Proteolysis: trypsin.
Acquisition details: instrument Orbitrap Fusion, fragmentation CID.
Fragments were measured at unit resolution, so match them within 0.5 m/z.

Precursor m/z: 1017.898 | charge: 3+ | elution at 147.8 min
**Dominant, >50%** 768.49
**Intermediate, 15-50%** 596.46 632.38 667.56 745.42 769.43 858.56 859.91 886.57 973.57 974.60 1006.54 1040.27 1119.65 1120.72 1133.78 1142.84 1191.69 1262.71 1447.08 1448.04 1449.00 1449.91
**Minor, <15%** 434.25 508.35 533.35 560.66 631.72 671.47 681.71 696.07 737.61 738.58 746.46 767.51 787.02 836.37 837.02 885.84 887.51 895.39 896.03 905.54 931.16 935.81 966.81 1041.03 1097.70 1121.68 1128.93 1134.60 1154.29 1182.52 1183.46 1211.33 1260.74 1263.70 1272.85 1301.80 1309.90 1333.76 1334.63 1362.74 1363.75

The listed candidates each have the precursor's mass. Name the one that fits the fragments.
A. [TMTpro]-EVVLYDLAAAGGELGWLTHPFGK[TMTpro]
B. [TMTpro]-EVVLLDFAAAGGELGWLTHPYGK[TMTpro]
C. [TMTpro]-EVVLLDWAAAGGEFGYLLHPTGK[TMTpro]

Option B: [TMTpro]-EVVLLDFAAAGGELGWLTHPYGK[TMTpro]. For the b and y ions, the match counts are 9 for A, 31 for B and 13 for C.

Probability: 0.99
Peak labels: [(508.35, "y_2"), (671.47, "y_3"), (768.49, "y_4"), (905.54, "y_5"), (1006.54, "y_6"), (1119.65, "y_7"), (1362.74, "y_9"), (859.91, "y_13^2+"), (895.39, "y_14^2+"), (931.16, "y_15^2+"), (1040.27, "y_17^2+"), (1097.70, "y_18^2+"), (1154.29, "y_19^2+"), (1309.90, "y_22^2+"), (434.25, "b_1"), (533.35, "b_2"), (632.38, "b_3"), (745.42, "b_4"), (858.56, "b_5"), (973.57, "b_6"), (1120.72, "b_7"), (1191.69, "b_8"), (1262.71, "b_9"), (1333.76, "b_10"), (696.07, "b_11^2+"), (1142.84, "b_19^2+"), (1272.85, "b_21^2+"), (886.57, "y_14-H2O^2+"), (1133.78, "b_19-H2O^2+"), (966.81, "y_16^2+ or b_16^2+"), (746.46, "b_4 iso1"), (769.43, "y_4 iso1"), (974.60, "b_6 iso1"), (1121.68, "b_7 iso1"), (1334.63, "b_10 iso1"), (1363.75, "y_9 iso1")]